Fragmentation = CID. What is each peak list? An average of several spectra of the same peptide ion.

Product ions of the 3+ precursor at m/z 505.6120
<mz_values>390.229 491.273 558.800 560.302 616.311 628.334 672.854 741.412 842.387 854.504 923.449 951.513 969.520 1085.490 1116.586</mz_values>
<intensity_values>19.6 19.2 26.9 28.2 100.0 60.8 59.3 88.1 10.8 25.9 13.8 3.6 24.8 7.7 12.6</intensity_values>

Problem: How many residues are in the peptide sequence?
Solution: Residues: 14.

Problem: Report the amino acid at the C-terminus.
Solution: Lysine, symbol K.

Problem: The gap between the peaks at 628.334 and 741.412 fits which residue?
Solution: That is a gap of 113.078, so it matches leucine or isoleucine (L/I) (residue mass 113.084).

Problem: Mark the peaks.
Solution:
390.229,y(4)
491.273,y(5)
628.334,y(6)
741.412,y(7)
854.504,y(8)
969.520,y(9)
1116.586,y(10)
558.800,y(10) 2+
616.311,y(11) 2+
672.854,y(12) 2+
951.513,y(9)-H2O

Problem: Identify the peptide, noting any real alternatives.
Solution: GIIDFDLLHTVSGK (prob. 0.99)

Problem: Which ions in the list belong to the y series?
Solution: y4, y5, y6, y7, y8, y9, y10, y11 and y12.

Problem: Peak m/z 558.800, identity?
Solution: The identity of the m/z 558.800 peak is y(10) 2+: the last 10 residues (FDLLHTVSGK), charge 2+.